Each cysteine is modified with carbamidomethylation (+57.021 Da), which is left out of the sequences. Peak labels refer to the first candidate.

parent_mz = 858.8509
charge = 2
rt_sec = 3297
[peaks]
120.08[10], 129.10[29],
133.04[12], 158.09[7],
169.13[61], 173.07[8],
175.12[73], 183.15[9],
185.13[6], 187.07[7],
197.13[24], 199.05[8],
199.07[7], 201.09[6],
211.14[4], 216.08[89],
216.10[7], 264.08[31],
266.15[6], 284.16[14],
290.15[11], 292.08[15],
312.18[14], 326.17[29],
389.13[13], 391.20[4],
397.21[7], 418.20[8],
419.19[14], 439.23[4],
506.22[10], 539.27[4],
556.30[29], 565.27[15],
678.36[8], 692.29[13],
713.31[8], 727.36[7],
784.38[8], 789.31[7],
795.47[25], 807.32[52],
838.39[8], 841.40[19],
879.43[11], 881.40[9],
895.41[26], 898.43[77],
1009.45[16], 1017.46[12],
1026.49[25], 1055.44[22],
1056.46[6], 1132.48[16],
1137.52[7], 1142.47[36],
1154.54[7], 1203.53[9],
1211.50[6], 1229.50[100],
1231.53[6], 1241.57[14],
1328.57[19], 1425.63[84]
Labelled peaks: 175.12: y1 | 290.15: y2 | 418.20: y3 | 565.27: y4 | 678.36: y5 | 838.39: y6 | 895.41: y7 | 1055.44: y8 | 1142.47: y9 | 1229.50: y10 | 1328.57: y11 | 1425.63: y12 | 713.31: y12(2+) | 292.08: b2 | 389.13: b3 | 158.09: y1-17 | 1211.50: y10-18 | 133.04: a1 | 264.08: a2 | 169.13: int PV-28 | 197.13: int PV | 266.15: int PVS-18 | 284.16: int PVS | 120.08: imm. F
Potential peptides:
- CMPVSSCGCIFQDR: 99%
Formula: C68H109N21O23S4
Theoretical neutral mass: 1715.6888 Da
Protein's organism: Mus musculus
Measured neutral mass: 1715.687 Da
Cleavage: one end was not made by the enzyme
Residues whose order the peaks leave open: C1-M2

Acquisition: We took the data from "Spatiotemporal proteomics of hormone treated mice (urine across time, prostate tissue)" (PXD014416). The sample was sourced from Mus musculus. Experimental condition: material: prostate; treatment: untreated; time: 8 weeks. Proteins were digested with trypsin. Recorded with HCD fragmentation (instrument: Q Exactive).